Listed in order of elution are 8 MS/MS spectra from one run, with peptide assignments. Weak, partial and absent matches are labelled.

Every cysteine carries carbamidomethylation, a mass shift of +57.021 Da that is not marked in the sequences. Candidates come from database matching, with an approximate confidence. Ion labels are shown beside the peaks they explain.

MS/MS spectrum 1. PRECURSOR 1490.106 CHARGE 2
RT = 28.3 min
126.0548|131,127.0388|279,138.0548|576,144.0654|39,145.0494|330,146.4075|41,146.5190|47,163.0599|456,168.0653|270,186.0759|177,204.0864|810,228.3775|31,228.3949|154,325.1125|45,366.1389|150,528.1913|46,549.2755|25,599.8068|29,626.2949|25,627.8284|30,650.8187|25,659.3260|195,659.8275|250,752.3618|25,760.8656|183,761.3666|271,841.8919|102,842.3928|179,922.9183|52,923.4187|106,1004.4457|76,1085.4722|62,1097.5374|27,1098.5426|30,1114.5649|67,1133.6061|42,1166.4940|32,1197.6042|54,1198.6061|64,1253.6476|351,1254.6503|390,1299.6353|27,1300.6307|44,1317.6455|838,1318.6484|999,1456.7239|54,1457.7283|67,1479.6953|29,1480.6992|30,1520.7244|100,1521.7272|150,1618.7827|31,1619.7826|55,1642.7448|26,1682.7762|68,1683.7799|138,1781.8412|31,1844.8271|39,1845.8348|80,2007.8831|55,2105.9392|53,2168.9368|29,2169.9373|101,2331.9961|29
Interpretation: none found
Observed mass: 2978.197 Da

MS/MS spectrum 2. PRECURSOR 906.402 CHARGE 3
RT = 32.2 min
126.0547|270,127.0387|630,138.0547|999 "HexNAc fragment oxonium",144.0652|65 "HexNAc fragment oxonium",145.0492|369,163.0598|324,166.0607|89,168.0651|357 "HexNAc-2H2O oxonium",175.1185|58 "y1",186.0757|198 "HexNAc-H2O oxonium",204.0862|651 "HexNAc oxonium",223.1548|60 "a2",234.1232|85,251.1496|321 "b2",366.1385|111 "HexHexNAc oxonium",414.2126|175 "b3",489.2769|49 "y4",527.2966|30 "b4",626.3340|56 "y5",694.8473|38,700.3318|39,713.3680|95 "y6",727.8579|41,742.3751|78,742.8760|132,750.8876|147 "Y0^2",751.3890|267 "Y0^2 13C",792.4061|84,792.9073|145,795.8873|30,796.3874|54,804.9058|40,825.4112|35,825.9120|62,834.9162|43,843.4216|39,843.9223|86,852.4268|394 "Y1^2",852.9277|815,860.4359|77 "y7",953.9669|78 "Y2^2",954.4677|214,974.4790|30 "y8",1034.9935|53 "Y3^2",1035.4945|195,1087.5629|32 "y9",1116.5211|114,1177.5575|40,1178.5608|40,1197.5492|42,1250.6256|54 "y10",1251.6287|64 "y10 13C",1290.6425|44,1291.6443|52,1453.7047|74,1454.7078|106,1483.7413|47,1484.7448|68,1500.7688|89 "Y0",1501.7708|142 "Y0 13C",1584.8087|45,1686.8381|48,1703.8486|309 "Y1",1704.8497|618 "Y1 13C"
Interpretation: LHYLN[Glycan:HexNAc2Hex5]FSHNSIR
Reliability: very likely
Monoisotopic mass: 2716.1862 Da
Explained intensity: 55%
Observed mass: 2716.184 Da

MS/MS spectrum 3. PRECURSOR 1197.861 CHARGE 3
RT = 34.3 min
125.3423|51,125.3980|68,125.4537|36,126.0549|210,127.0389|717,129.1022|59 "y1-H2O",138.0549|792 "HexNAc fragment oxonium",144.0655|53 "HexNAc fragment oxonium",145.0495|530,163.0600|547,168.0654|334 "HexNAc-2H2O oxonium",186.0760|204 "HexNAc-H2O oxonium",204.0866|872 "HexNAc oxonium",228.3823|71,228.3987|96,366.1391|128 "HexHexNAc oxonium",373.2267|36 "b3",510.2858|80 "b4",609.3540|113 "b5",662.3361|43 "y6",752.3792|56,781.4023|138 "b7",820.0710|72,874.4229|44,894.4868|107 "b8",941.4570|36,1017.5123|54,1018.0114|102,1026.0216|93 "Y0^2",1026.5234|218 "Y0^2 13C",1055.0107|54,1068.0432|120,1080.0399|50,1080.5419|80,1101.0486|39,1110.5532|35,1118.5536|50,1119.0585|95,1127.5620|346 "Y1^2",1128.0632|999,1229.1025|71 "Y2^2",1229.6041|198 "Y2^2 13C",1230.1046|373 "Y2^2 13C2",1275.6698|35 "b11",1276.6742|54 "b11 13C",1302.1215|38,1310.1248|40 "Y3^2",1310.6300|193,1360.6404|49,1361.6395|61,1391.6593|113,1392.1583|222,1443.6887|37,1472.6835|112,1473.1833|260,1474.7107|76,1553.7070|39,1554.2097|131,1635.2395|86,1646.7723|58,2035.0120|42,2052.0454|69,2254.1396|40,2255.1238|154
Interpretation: KMIHVGDLPFHN[Glycan:HexNAc2Hex7]GTEVEK
Reliability: very likely
Monoisotopic mass: 3590.5591 Da
Explained intensity: 42%
Observed mass: 3590.561 Da

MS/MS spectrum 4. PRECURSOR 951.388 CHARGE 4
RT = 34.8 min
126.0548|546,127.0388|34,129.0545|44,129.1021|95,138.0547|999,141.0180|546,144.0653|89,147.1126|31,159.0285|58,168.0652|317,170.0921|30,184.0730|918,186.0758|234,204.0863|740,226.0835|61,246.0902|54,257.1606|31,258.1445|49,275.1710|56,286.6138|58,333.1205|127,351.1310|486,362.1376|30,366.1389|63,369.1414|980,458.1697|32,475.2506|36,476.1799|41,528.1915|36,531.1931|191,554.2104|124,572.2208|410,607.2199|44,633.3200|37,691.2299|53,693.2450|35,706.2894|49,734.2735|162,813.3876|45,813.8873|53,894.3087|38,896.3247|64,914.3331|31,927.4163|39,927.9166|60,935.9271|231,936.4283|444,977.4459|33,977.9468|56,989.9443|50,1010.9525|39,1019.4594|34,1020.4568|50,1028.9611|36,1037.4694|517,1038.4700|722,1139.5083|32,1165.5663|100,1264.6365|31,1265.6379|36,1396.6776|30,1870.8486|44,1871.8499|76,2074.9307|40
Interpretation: no peptide assigned
Observed mass: 3801.523 Da

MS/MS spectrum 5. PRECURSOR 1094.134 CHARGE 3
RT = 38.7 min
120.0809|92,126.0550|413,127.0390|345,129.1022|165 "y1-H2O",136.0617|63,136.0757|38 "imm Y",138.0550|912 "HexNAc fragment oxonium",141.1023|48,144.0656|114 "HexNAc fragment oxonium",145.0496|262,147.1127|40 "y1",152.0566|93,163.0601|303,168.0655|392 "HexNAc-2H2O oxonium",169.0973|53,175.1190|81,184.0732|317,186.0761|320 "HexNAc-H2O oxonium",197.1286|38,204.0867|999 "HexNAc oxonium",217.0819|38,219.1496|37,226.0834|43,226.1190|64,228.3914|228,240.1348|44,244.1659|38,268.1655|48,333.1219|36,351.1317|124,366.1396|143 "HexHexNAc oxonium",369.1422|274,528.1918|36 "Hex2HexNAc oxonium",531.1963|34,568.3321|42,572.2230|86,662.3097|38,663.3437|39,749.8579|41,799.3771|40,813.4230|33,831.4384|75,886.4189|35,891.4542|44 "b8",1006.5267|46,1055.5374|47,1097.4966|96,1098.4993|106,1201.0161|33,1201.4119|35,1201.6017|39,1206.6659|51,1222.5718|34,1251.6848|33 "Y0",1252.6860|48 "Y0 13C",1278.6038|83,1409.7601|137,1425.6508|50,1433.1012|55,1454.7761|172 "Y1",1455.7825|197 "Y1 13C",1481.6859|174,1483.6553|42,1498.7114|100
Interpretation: LLN[Glycan:HexNAc2Hex10]VSSNYLTK isolated at M+2
Reliability: very likely
Monoisotopic mass: 3277.3740 Da
Explained intensity: 44%
Observed mass: 3279.380 Da (M+2 peak)

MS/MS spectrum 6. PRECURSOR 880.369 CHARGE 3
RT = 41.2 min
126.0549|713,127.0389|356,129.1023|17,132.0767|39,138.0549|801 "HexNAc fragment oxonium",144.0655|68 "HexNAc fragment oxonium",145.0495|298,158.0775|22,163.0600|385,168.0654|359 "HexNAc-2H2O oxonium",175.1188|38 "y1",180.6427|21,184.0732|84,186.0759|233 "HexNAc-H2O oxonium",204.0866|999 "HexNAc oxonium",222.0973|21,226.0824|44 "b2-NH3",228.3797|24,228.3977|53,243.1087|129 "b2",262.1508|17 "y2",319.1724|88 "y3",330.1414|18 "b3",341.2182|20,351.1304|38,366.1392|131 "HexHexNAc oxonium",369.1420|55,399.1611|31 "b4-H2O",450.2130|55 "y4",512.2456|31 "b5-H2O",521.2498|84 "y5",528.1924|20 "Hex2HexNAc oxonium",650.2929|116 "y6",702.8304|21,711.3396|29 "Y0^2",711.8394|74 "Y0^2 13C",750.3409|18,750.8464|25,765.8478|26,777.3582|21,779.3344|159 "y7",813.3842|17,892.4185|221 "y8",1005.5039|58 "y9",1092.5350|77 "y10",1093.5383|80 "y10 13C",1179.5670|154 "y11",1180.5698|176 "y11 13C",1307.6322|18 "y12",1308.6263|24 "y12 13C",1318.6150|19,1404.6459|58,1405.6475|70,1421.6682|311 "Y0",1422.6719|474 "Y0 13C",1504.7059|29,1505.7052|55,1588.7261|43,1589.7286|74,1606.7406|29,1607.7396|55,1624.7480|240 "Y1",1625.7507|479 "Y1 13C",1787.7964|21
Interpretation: N[Glycan:HexNAc2Hex5]QSSILEEAMGSR isolated at M+1
Reliability: very likely
Monoisotopic mass: 2637.0845 Da
Explained intensity: 68%
Observed mass: 2638.085 Da (M+1 peak)

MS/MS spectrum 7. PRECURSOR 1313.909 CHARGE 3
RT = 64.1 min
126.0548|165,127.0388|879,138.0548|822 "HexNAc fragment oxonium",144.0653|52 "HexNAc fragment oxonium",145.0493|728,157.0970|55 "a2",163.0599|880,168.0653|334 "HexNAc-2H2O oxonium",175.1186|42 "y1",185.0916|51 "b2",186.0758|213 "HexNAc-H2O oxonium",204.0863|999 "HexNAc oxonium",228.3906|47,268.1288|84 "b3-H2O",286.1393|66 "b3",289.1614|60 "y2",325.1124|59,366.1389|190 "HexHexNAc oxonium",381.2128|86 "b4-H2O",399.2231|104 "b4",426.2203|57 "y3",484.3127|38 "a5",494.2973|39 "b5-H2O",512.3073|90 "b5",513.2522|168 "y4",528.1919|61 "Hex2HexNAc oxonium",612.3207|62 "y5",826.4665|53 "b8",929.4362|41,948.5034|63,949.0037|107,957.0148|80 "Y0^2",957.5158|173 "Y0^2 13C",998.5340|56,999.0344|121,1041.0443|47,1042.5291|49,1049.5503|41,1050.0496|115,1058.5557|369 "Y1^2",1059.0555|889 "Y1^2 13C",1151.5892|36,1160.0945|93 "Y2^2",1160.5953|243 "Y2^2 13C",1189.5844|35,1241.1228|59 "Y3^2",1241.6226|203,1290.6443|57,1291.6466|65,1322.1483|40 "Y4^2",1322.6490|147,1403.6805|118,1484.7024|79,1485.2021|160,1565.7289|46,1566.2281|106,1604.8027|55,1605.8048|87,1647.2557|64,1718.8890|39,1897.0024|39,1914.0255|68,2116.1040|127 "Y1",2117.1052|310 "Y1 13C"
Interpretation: SPTLLSNLTFLNVSHNR with an N-glycan of composition HexNAc2Hex10 (+2026.687 Da) (unlocalised)
Reliability: very likely
Observed mass: 3938.705 Da

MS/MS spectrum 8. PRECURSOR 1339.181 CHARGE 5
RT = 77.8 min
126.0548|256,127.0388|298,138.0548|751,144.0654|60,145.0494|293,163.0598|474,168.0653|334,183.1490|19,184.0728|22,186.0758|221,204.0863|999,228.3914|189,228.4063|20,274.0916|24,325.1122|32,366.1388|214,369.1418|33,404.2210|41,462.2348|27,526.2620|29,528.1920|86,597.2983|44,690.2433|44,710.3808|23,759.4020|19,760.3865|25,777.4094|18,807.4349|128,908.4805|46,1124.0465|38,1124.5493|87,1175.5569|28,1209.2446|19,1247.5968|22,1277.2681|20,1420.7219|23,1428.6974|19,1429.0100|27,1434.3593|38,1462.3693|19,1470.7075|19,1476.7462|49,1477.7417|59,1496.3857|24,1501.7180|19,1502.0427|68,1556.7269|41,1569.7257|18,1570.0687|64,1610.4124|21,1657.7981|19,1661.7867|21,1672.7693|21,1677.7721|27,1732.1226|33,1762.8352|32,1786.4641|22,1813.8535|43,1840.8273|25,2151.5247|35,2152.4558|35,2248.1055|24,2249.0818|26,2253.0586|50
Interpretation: unknown
Observed mass: 6690.869 Da

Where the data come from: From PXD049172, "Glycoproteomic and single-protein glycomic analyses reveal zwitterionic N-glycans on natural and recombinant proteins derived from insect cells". Species in the dataset: Spodoptera frugiperda and Trichoplusia ni. Experimental condition: strain: Sf9; material: whole cell lysate; medium: IPL-41 medium without additives; time: 4 days; extract: tryptic glycopeptides, IP-HILIC enriched; fraction: IP-HILIC fraction 35. Enzymatic digestion was performed using trypsin. Which instrument? Orbitrap Exploris 480.